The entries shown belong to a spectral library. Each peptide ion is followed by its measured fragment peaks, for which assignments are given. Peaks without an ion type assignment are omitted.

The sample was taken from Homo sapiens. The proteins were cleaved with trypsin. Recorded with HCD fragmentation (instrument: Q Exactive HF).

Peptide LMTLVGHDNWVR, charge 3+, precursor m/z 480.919
110.0717 / 64 "imm H"
157.1086 / 8 "y1-18"
158.0925 / 18 "y1-17"
175.1192 / 100 "y1"
217.1371 / 49 "a2"
245.1328 / 13 "b2"
328.1690 / 12 "b3-18"
413.7034 / 20 "y6^2"
442.2126 / 21 "y7^2"
491.7471 / 17 "y8^2"
574.3087 / 27 "y4"
689.3356 / 32 "y5"
826.3934 / 14 "y6"
883.4178 / 63 "y7"
982.4883 / 30 "y8"
Estimated probability: 99%